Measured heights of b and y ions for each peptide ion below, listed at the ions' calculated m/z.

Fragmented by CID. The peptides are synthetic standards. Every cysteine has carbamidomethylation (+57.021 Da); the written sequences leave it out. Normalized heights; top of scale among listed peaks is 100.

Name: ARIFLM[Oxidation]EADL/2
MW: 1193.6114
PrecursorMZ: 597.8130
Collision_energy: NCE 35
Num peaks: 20
228.146 3 b2
247.129 13 y2
301.195 1 b5²⁺
318.166 2 y3
341.230 3 b3
374.712 1 b6²⁺
439.234 9 b7²⁺
447.209 4 y4
474.752 15 b8²⁺
488.298 9 b4
532.266 100 b9²⁺
562.294 1 y9²⁺
601.382 6 b5
707.328 4 y6
748.417 13 b6
854.396 1 y7
877.460 7 b7
948.497 33 b8
967.480 2 y8
1063.524 13 b9

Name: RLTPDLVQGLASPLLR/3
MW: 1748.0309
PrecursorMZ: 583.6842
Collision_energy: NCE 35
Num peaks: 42
175.119 3 y1
186.124 1 b3²⁺
201.147 1 y3²⁺
249.674 1 y4²⁺
270.192 1 b2
288.203 3 y2
292.164 1 b5²⁺
293.190 1 y5²⁺
328.708 1 y6²⁺
348.706 3 b6²⁺
371.240 3 b3
385.250 3 y7²⁺
398.240 36 b7²⁺
401.287 1 y3
413.761 6 y8²⁺
462.269 20 b8²⁺
477.790 28 y9²⁺
490.780 47 b9²⁺
498.340 47 y4
527.324 6 y10²⁺
547.322 100 b10²⁺
583.320 1 b5
585.372 1 y5
626.356 65 b12²⁺
641.380 1 y12²⁺
656.409 76 y6
689.906 1 y13²⁺
696.404 33 b6
731.425 5 b14²⁺
740.430 2 y14²⁺
769.493 12 y7
787.967 8 b15²⁺
795.472 34 b7
826.515 35 y8
923.531 8 b8
954.573 6 y9
980.552 13 b9
1053.641 1 y10
1093.636 1 b10
1164.674 1 b11
1166.726 1 y11
1251.706 1 b12

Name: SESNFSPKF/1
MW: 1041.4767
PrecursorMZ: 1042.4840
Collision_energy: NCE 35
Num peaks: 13
294.181 5 y2
304.114 2 b3
391.234 82 y3
418.157 5 b4
478.266 39 y4
565.225 8 b5
625.334 13 y5
652.257 24 b6
739.377 14 y6
749.310 5 b7
826.409 100 y7
877.405 33 b8
955.452 4 y8

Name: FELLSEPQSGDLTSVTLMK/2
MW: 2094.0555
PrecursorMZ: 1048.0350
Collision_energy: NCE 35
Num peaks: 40
390.202 7 b3
391.237 3 y3
492.285 7 y4
503.286 3 b4
504.276 1 y9²⁺
576.302 1 y11²⁺
590.318 2 b5
591.353 2 y5
640.332 1 y12²⁺
678.385 4 y6
688.858 6 y13²⁺
719.361 13 b6
753.379 1 y14²⁺
779.433 4 y7
796.895 1 y15²⁺
816.414 1 b7
853.438 7 y16²⁺
892.517 4 y8
909.979 12 y17²⁺
944.472 3 b8
974.501 1 y18²⁺
1007.544 3 y9
1031.504 5 b9
1064.566 6 y10
1088.526 1 b10
1151.598 8 y11
1203.553 1 b11
1279.656 1 y12
1316.637 1 b12
1376.709 100 y13
1417.685 2 b13
1504.717 1 b14
1505.752 11 y14
1592.784 15 y15
1603.785 3 b15
1704.833 1 b16
1705.868 2 y16
1817.917 1 b17
1818.952 1 y17
1948.957 1 b18

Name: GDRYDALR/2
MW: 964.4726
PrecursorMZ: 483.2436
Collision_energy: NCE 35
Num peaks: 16
173.056 1 b2
175.119 13 y1
288.203 2 y2
319.169 1 y5²⁺
329.157 4 b3
359.240 55 y3
396.188 1 b7²⁺
397.219 100 y6²⁺
454.733 1 y7²⁺
474.267 26 y4
492.220 1 b4
607.247 51 b5
637.330 12 y5
678.284 8 b6
791.368 23 b7
793.432 1 y6

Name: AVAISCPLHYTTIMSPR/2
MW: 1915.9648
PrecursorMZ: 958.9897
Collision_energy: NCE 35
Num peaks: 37
272.172 1 y2
355.234 3 b4
359.204 5 y3
442.266 2 b5
475.250 1 b9²⁺
490.244 11 y4
553.277 4 y9²⁺
556.781 1 b10²⁺
602.297 3 b6
603.328 8 y5
607.305 1 b11²⁺
658.345 11 y11²⁺
699.349 2 b7
704.376 10 y6
714.371 1 b13²⁺
738.360 19 y12²⁺
781.876 30 y13²⁺
805.424 29 y7
812.433 3 b8
823.407 1 b15²⁺
838.418 27 y14²⁺
871.934 1 b16²⁺
923.471 4 y16²⁺
968.487 43 y8
1105.546 37 y9
1112.556 14 b10
1213.603 6 b11
1218.630 6 y10
1315.683 100 y11
1427.735 8 b13
1475.713 17 y12
1558.776 9 b14
1562.745 31 y13
1645.808 4 b15
1675.829 2 y14
1742.860 1 b16
1746.867 1 y15

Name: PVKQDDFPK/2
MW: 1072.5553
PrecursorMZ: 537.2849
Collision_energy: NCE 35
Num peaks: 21
197.128 8 b2
227.145 6 b4²⁺
244.166 20 y2
311.148 4 y5²⁺
325.223 8 b3
342.172 5 b6²⁺
375.177 26 y6²⁺
391.234 43 y3
439.224 43 y7²⁺
453.282 12 b4
464.232 10 b8²⁺
488.759 28 y8²⁺
506.261 100 y4
568.309 23 b5
621.288 5 y5
683.336 50 b6
749.346 27 y6
830.404 38 b7
877.441 35 y7
927.457 11 b8
976.510 3 y8

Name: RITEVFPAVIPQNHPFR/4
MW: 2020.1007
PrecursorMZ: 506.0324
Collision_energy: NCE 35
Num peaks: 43
175.119 1 y1
186.105 1 y4³⁺
186.124 1 b3²⁺
224.119 1 y5³⁺
266.805 1 y6³⁺
270.192 1 b2
299.156 1 y7³⁺
300.179 1 b5²⁺
322.187 1 y2
335.675 1 y5²⁺
336.851 1 y8³⁺
369.873 1 y9³⁺
371.240 1 b3
373.713 11 b6²⁺
419.240 1 y3
422.240 4 b7²⁺
425.903 100 y11³⁺
448.230 5 y7²⁺
457.758 3 b8²⁺
474.926 8 y12³⁺
500.283 4 b4
507.949 1 y13³⁺
554.307 6 y9²⁺
556.299 1 y4
563.835 1 b10²⁺
589.825 6 y10²⁺
599.351 20 b5
612.361 1 b11²⁺
616.337 1 b16³⁺
622.340 1 y16³⁺
638.352 59 y11²⁺
670.342 1 y5
676.390 1 b12²⁺
711.886 1 y12²⁺
733.412 1 b13²⁺
746.420 24 b6
761.420 1 y13²⁺
798.401 1 y6
850.468 1 b15²⁺
895.453 1 y7
914.509 1 b8
1008.537 1 y8
1013.578 1 b9

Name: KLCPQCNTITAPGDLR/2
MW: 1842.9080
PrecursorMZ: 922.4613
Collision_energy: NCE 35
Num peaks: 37
288.203 71 y2
402.217 11 b3
403.230 4 y3
460.251 1 y4
472.264 1 y9²⁺
499.270 1 b4
529.285 1 y10²⁺
557.304 83 y5
558.270 17 b9²⁺
609.301 1 y11²⁺
627.328 4 b5
628.341 34 y6
644.313 2 b11²⁺
673.330 1 y12²⁺
721.856 25 y13²⁺
729.389 50 y7
778.863 1 b14²⁺
787.359 4 b6
801.872 41 y14²⁺
835.405 1 b15²⁺
842.473 18 y8
858.414 19 y15²⁺
901.402 5 b7
943.521 15 y9
1002.450 5 b8
1057.564 15 y10
1115.534 21 b9
1216.581 18 b10
1217.594 22 y11
1287.618 49 b11
1345.653 4 y12
1384.671 2 b12
1442.706 91 y13
1556.720 100 b14
1602.736 7 y14
1669.804 5 b15
1715.820 3 y15

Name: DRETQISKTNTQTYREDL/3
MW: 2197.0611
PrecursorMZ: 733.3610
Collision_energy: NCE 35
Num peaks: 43
247.129 1 y2
272.135 2 b2
315.646 1 b5²⁺
348.172 1 y5²⁺
372.188 2 b6²⁺
376.171 1 y3
401.178 4 b3
415.704 2 b7²⁺
479.751 1 b8²⁺
502.226 5 b4
513.249 2 y8²⁺
530.275 18 b9²⁺
532.273 11 y4
570.270 2 y9²⁺
587.297 14 b10²⁺
630.284 21 b5
637.820 5 b11²⁺
684.841 27 y11²⁺
695.336 100 y5
701.850 26 b12²⁺
728.357 1 y12²⁺
743.368 37 b6
752.374 1 b13²⁺
784.899 7 y13²⁺
796.384 35 y6
830.400 32 b7
899.453 7 y15²⁺
911.956 3 b15²⁺
924.442 25 y7
958.495 29 b8
963.974 7 y16²⁺
976.477 5 b16²⁺
1025.490 30 y8
1033.990 8 b17²⁺
1059.543 6 b9
1139.533 23 y9
1173.586 1 b10
1240.580 20 y10
1274.634 1 b11
1368.675 2 y11
1402.692 1 b12
1455.707 2 y12
1568.792 1 y13